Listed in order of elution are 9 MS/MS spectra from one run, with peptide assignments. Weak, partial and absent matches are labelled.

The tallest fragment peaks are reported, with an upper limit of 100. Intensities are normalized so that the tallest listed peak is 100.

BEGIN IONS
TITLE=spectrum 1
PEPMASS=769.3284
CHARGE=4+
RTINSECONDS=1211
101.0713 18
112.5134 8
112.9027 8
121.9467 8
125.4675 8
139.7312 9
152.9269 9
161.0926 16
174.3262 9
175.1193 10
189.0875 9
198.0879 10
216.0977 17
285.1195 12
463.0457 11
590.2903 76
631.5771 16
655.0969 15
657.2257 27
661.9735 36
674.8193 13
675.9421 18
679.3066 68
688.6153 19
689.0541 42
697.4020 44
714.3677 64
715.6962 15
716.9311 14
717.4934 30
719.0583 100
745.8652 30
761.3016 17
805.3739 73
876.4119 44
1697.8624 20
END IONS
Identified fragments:
| m/z | ion |
|---|---|
| 175.12 | y1+ +R |
| 590.29 | y5+ |
| 805.37 | y7+ +SQ |
| 876.41 | y8+ +A |
| 189.09 | b2+ +TS |
| 761.30 | b8+ |
| 161.09 | a2+ |
| 101.07 | Q immonium |
Proposed peptide: TSSSSSHSNSQNSQSSSSQSSQASQSEAQR as its M+1 isotope 0.45; or other 0.55

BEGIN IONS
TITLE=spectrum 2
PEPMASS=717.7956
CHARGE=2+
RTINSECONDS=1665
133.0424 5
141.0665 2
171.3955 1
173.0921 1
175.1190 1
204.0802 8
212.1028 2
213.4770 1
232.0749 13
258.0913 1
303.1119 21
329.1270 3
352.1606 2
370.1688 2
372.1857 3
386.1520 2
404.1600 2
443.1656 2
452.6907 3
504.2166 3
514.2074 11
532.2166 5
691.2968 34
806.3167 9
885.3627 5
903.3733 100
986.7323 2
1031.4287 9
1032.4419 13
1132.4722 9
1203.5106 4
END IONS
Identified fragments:
| m/z | ion |
|---|---|
| 175.12 | y1+ +R |
| 691.30 | y8+ |
| 806.32 | y9+ +N[Deamidated] |
| 903.37 | y10+ +P |
| 1031.43 | y12+ +GA |
| 1132.47 | y13+ +T |
| 1203.51 | y14+ +A |
| 232.07 | b2+ +C[Carbamidomethyl]A |
| 303.11 | b3+ +A |
| 404.16 | b4+ +T |
| 532.22 | b6+ +GA |
| 386.15 | b4-H2O+ |
| 443.17 | b5-H2O+ |
| 514.21 | b6-H2O+ |
| 133.04 | a1+ |
| 204.08 | a2+ |
| 173.09 | int(AT) |
Proposed peptide: C[Carbamidomethyl]AATGAPN[Deamidated]GGAGC[Carbamidomethyl]GGR 0.90
Theoretical neutral mass: 1433.5776 Da
Precursor mass error: -0.7 ppm
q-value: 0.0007

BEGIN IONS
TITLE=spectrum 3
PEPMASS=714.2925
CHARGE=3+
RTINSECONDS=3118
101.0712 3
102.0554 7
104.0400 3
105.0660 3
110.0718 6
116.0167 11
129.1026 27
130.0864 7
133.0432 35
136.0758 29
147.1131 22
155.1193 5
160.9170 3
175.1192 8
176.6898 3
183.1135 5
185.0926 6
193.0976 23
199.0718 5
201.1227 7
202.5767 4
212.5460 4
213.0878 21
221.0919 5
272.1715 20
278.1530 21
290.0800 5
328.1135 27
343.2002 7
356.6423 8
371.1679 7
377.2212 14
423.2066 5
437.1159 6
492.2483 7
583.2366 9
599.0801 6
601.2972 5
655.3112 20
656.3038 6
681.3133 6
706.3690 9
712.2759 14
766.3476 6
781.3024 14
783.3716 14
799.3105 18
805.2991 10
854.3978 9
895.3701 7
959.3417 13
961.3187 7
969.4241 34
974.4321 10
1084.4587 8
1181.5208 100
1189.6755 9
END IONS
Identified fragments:
| m/z | ion |
|---|---|
| 147.11 | y1+ +K |
| 278.15 | y2+ +M |
| 377.22 | y3+ +V |
| 492.25 | y4+ +D |
| 655.31 | y5+ +Y |
| 783.37 | y6+ +Q |
| 854.40 | y7+ +A |
| 969.42 | y8+ +D |
| 1084.46 | y9+ +D |
| 1181.52 | y10+ +P |
| 423.21 | b3+ +KFM[Oxidation] |
| 583.24 | b4+ +C[Carbamidomethyl] |
| 712.28 | b5+ +E |
| 356.64 | b5++ |
| 799.31 | b6+ +S |
| 959.34 | b7+ +C[Carbamidomethyl] |
| 129.10 | y1-H2O+ |
| 130.09 | y1-NH3+ |
| 766.35 | y6-NH3+ |
| 781.30 | b6-H2O+ |
| 185.09 | int(PD-CO) |
| 213.09 | int(PD) |
| 290.08 | int(C[Carbamidomethyl]E) |
| 328.11 | int(PDD) |
| 437.12 | int(M[Oxidation]C[Carbamidomethyl]E) |
| 101.07 | Q immonium |
| 102.06 | E immonium |
| 133.04 | C(cam) immonium |
| 136.08 | Y immonium |
Proposed peptide: KFM[Oxidation]C[Carbamidomethyl]ESC[Carbamidomethyl]PDDAQYDVMK as its M+1 isotope 0.99
Theoretical neutral mass: 2138.8417 Da
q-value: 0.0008

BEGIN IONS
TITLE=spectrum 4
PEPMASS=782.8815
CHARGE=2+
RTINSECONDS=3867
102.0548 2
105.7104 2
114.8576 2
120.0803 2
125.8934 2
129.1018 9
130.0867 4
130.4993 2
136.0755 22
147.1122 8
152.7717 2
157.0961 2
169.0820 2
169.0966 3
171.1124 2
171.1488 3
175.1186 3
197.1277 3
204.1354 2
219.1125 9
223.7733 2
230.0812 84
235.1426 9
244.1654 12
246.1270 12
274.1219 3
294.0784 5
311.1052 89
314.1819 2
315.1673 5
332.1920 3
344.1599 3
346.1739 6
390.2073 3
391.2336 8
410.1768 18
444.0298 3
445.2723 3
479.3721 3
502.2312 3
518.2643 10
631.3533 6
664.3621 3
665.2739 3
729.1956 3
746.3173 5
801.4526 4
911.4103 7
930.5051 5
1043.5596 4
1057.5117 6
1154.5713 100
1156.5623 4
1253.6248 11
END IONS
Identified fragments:
| m/z | ion |
|---|---|
| 147.11 | y1+ +K |
| 244.17 | y2+ +P |
| 391.23 | y3+ +F |
| 664.36 | y6+ +SSV |
| 1057.51 | y9+ +TYE |
| 1154.57 | y10+ +P |
| 1253.62 | y11+ +V |
| 311.11 | b2+ +YM[Oxidation] |
| 410.18 | b3+ +V |
| 129.10 | y1-H2O+ |
| 130.09 | y1-NH3+ |
| 346.17 | b3-CH4SO+ |
| 197.13 | int(VP) |
| 344.16 | int(M[Oxidation]VP) |
| 665.27 | int(PTYESS) |
| 102.05 | E immonium |
| 120.08 | F immonium |
| 136.08 | Y immonium |
Proposed peptide: YM[Oxidation]VPTYESSVFPK as its M+1 isotope 0.99
Theoretical neutral mass: 1562.7327 Da
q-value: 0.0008

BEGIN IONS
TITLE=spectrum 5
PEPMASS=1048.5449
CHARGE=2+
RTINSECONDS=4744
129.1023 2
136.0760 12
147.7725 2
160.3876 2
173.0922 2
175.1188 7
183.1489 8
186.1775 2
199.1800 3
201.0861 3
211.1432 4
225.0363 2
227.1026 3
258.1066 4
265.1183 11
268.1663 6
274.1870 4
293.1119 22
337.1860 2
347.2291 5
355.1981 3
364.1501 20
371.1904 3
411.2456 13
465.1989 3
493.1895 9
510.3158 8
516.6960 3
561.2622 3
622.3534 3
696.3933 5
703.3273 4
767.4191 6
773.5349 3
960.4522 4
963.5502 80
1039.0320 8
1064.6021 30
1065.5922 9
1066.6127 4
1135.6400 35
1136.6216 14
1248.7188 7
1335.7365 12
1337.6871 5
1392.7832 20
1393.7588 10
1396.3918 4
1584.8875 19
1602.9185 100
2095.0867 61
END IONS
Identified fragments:
| m/z | ion |
|---|---|
| 175.12 | y1+ +R |
| 274.19 | y2+ +V |
| 411.25 | y3+ +H |
| 510.32 | y4+ +V |
| 696.39 | y5+ +W |
| 767.42 | y6+ +A |
| 963.55 | y8+ +PV |
| 1064.60 | y9+ +T |
| 1135.64 | y10+ +A |
| 1248.72 | y11+ +L |
| 1335.74 | y12+ +S |
| 1392.78 | y13+ +G |
| 1602.92 | y15+ +PL |
| 293.11 | b2+ +YE |
| 364.15 | b3+ +A |
| 493.19 | b4+ +E |
| 703.33 | b6+ +PL |
| 960.45 | b9+ +GSL |
| 1584.89 | y15-H2O+ |
| 265.12 | a2+ |
| 465.20 | a4+ |
| 1039.03 | precursor-H2O++ |
| 2095.09 | precursor+ |
| 173.09 | int(AT) |
| 183.15 | int(PL-CO) |
| 201.09 | int(EA) |
| 211.14 | int(PL) |
| 227.10 | int(EP) |
| 268.17 | int(PLG) |
| 355.20 | int(PLGS) |
| 136.08 | Y immonium |
Proposed peptide: YEAEPLGSLATPVAWVHVR as its M+1 isotope 0.99
Theoretical neutral mass: 2094.0898 Da
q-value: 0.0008

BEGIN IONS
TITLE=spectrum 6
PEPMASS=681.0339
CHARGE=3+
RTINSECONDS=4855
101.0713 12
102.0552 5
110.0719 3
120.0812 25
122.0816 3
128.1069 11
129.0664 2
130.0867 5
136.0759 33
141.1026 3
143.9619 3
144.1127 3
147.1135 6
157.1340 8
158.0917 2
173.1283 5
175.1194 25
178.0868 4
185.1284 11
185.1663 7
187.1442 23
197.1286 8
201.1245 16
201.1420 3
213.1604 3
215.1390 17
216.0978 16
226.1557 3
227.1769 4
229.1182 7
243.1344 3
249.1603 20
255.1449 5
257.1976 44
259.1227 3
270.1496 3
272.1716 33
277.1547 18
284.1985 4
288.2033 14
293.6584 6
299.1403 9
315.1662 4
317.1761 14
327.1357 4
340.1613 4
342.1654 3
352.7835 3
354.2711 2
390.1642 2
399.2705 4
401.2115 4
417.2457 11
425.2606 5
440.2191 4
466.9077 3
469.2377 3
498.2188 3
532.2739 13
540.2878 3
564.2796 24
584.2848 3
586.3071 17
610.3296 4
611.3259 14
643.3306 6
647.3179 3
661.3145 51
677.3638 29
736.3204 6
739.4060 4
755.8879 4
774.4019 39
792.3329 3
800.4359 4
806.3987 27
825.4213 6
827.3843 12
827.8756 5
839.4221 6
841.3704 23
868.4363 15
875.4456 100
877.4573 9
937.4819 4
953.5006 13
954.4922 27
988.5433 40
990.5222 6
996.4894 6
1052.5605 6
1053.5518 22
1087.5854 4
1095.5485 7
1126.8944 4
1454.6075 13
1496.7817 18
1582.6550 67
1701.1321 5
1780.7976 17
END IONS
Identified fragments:
| m/z | ion |
|---|---|
| 175.12 | y1+ +R |
| 288.20 | y2+ +L |
| 417.25 | y3+ +E |
| 532.27 | y4+ +D |
| 661.31 | y5+ +E |
| 774.40 | y6+ +I |
| 875.45 | y7+ +T |
| 988.54 | y8+ +L |
| 1087.59 | y9+ +V |
| 226.16 | b2+ +KP |
| 739.41 | b7+ |
| 954.49 | b9+ +SQ |
| 1053.55 | b10+ +V |
| 877.46 | b16++ |
| 158.09 | y1-NH3+ |
| 643.33 | y11-NH3++ |
| 469.24 | b9-NH3++ |
| 868.44 | b16-H2O++ |
| 315.17 | int(SQV) |
| 498.22 | int(PPN[Deamidated]ST) |
| 101.07 | Q immonium |
| 102.06 | E immonium |
Proposed peptide: KPPN[Deamidated]STISQVLTIEDELR 0.80; or other 0.20

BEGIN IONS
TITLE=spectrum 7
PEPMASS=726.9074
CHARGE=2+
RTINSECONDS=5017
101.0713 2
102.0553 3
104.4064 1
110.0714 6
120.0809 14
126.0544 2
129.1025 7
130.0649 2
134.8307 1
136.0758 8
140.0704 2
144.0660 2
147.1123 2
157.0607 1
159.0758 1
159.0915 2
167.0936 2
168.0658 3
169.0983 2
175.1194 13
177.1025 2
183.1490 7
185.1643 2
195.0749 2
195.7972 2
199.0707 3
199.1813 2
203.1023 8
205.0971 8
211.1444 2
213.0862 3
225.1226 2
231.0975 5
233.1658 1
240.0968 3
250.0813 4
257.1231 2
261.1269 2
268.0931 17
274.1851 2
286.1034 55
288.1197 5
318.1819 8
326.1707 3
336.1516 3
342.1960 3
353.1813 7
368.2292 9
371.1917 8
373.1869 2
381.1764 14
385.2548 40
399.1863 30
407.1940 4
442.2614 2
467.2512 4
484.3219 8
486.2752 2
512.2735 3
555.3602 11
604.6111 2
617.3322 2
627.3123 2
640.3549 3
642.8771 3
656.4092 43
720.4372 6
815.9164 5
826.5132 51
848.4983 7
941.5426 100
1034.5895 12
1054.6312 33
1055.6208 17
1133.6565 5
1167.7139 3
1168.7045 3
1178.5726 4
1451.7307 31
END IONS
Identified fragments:
| m/z | ion |
|---|---|
| 175.12 | y1+ +R |
| 385.25 | y3+ +PI |
| 484.32 | y4+ +V |
| 555.36 | y5+ +A |
| 656.41 | y6+ +T |
| 826.51 | y8+ +GI |
| 941.54 | y9+ +D |
| 1054.63 | y10+ +I |
| 1167.71 | y11+ +L |
| 286.10 | b2+ +[Acetyl]-EN |
| 399.19 | b3+ +L |
| 512.27 | b4+ +I |
| 368.23 | y3-NH3+ |
| 268.09 | b2-H2O+ |
| 381.18 | b3-H2O+ |
| 144.07 | a1+ |
| 371.19 | a3+ |
| 183.15 | int(PI-CO) |
| 211.14 | int(PI) |
| 102.06 | E immonium |
Proposed peptide: [Acetyl]-ENLIDGITAVPIR 0.85; or other 0.15
Theoretical neutral mass: 1451.7984 Da
Precursor mass error: +1.3 ppm
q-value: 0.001

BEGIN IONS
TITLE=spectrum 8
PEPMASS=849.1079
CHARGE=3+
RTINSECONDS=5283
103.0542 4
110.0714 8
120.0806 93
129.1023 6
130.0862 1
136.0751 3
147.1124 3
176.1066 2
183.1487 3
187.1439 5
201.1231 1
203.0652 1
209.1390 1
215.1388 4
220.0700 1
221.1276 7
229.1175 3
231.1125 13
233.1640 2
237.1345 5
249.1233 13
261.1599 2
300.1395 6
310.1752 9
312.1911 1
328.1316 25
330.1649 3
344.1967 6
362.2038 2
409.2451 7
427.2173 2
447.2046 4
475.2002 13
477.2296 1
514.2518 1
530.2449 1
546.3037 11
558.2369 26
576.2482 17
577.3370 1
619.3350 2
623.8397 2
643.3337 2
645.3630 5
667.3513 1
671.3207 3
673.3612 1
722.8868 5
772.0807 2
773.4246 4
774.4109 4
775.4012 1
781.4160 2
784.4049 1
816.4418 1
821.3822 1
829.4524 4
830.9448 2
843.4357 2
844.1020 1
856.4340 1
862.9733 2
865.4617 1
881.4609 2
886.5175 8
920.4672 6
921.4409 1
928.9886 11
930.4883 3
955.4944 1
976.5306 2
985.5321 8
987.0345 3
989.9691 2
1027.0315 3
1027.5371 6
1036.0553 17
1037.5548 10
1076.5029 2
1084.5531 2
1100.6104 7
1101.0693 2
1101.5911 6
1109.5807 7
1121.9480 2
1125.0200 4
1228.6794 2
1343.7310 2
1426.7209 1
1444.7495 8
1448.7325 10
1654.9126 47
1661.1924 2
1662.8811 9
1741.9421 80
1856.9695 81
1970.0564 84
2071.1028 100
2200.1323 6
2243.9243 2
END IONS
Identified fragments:
| m/z | ion |
|---|---|
| 147.11 | y1+ +K |
| 310.18 | y2+ +Y |
| 409.25 | y3+ +V |
| 546.30 | y4+ +H |
| 773.42 | y6+ +QV |
| 886.52 | y7+ +L |
| 1100.61 | y9+ +DV |
| 1343.73 | y11+ +DK |
| 722.89 | y12++ +T |
| 1654.91 | y14+ +PI |
| 1741.94 | y15+ +S |
| 1856.97 | y16+ +D |
| 928.99 | y16++ |
| 1970.06 | y17+ +L |
| 985.53 | y17++ |
| 2071.10 | y18+ +T |
| 1036.06 | y18++ |
| 1109.58 | y19++ +F |
| 328.13 | b3+ +C[Pyro-carbamidomethyl]AL |
| 475.20 | b4+ +F |
| 576.25 | b5+ +T |
| 129.10 | y1-H2O+ |
| 130.09 | y1-NH3+ |
| 920.47 | y16-NH3++ |
| 976.53 | y17-H2O++ |
| 1027.54 | y18-NH3++ |
| 1101.07 | y19-NH3++ |
| 558.24 | b5-H2O+ |
| 671.32 | b6-H2O+ |
| 300.14 | a3+ |
| 447.20 | a4+ |
| 843.44 | precursor-NH3+++ |
| 187.14 | int(TL-CO) |
| 201.12 | int(LD-CO) |
| 203.07 | int(DS) |
| 209.14 | int(VH-CO) |
| 215.14 | int(TL) |
| 221.13 | int(FT-CO) |
| 229.12 | int(LD) |
| 231.11 | int(FT-H2O) |
| 233.16 | int(LF-CO) |
| 237.13 | int(VH) |
| 249.12 | int(FT) |
| 261.16 | int(LF) |
| 312.19 | int(PIT) |
| 330.16 | int(TLD) |
| 344.20 | int(LFT-H2O) |
| 362.20 | int(LFT) |
| 427.22 | int(PITD) |
| 477.23 | int(FTLD) |
| 110.07 | H immonium |
| 120.08 | F immonium |
| 136.08 | Y immonium |
Proposed peptide: C[Pyro-carbamidomethyl]ALFTLDSPITDKDVLQVHVYK 0.70; or other 0.30

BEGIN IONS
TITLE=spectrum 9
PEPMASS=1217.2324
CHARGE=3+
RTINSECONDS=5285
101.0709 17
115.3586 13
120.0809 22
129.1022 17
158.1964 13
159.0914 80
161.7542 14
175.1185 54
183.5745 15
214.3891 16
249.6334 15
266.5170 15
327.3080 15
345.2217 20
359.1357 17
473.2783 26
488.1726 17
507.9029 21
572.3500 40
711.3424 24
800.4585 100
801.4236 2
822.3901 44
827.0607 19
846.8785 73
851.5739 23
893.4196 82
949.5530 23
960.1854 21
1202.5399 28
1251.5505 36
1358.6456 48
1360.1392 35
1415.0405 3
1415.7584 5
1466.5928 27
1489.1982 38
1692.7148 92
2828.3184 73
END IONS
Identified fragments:
| m/z | ion |
|---|---|
| 175.12 | y1+ +R |
| 822.39 | y8+ |
| 893.42 | y9+ +A |
| 846.88 | y17++ |
| 1358.65 | y26++ |
| 359.14 | b3+ +GDW |
| 488.17 | b4+ +E |
| 101.07 | Q immonium |
| 120.08 | F immonium |
| 159.09 | W immonium |
Proposed peptide: GDWENAFITLVRPDQVDPEGGC[Carbamidomethyl]GELAAATSSETR as its M+1 isotope 0.35; or GDWEN[Deamidated]AFITLVRPDQVDPEGGC[Carbamidomethyl]GELAAATSSETR 0.20; or other 0.45

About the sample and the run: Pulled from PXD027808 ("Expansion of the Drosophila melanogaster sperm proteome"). Sample organism: Drosophila melanogaster. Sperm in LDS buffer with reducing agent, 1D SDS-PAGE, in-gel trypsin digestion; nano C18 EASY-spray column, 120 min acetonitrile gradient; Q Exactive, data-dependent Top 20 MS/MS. The sample: strain: w1118; material: sperm from seminal vesicles; time: 7 days old; medium: cornmeal medium. Protease: trypsin. Acquisition was done on Q Exactive.